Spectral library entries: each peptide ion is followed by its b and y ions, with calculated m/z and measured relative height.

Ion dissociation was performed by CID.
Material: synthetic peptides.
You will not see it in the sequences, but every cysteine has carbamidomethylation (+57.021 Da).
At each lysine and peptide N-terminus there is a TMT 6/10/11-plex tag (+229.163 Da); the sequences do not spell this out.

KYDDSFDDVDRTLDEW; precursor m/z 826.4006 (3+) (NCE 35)
{294.22, 2} b1^2|{375.75, 2} b2^2|{433.26, 66} b3^2|{490.78, 81} b4^2|{534.29, 9} b5^2|
{587.43, 6} b1|{607.83, 11} b6^2|{665.34, 55} b7^2|{722.85, 100} b8^2|{749.33, 11} y12^2|
{750.49, 2} b2|{772.39, 13} b9^2|{806.84, 4} y13^2|{819.40, 6} y6|{829.90, 6} b10^2|
{865.52, 4} b3|{907.95, 4} b11^2|{934.43, 6} y7|{945.89, 4} y15^2|{958.48, 2} b12^2|
{980.55, 6} b4|{1015.02, 9} b13^2|{1033.49, 32} y8|{1067.58, 4} b5|{1072.53, 23} b14^2|
{1137.05, 11} b15^2|{1148.52, 26} y9|{1263.55, 6} y10|{1329.67, 2} b7|{1410.62, 2} y11|
{1497.65, 19} y12|{1612.68, 9} y13

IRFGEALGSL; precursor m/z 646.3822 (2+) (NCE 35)
{219.13, 3} y2|{276.16, 1} y3|{343.25, 6} b1|{416.75, 19} b5^2|{452.27, 16} b6^2|
{499.36, 4} b2|{508.81, 23} b7^2|{537.32, 36} b8^2|{580.83, 52} b9^2|{589.32, 100} y6|
{703.45, 1} b4|{832.49, 8} b5|{903.52, 14} b6|{949.51, 6} y9|{1016.61, 12} b7|
{1073.63, 10} b8|{1160.66, 3} b9

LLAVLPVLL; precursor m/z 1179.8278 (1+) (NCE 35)
{343.25, 3} b1|{456.34, 12} b2|{527.38, 28} b3|{554.39, 1} y5|{626.44, 64} b4|
{739.53, 100} b5|{836.58, 3} b6|{935.65, 34} b7|{1048.73, 52} b8